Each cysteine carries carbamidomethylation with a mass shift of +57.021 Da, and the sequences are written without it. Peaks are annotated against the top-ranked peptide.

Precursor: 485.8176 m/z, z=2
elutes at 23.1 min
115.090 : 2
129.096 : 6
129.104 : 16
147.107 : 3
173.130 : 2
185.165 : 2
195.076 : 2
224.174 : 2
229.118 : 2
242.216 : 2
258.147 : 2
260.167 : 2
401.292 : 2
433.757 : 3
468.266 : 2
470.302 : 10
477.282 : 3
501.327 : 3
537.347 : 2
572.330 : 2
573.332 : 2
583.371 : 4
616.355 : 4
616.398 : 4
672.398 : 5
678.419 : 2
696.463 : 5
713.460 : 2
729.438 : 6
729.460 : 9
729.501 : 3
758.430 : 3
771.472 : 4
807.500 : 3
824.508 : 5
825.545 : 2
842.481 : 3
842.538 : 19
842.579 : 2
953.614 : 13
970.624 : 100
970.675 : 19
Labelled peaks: 616.355: y5; 729.460: y6; 842.538: y7; 470.302: b4; 583.371: b5; 696.463: b6; 824.508: b7; 258.147: y2-NH3; 224.174: b2-H2O; 807.500: b7-NH3; 970.624: precursor
Best match: KLIDLIQK [99%]
Modifications: none; Chemical formula: C45H83N11O12; Cleavages seen: 7 of 7; Order taken from the database: none

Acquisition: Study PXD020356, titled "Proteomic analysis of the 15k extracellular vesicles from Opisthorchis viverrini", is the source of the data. Organism(s): Opisthorchis viverrini. The sample: material: extracellular vesicles pelleting at 15,000 g (microvesicles); extract: EV cargo (luminal) proteins. Digestion protease: trypsin. MS/MS acquired on TripleTOF 6600.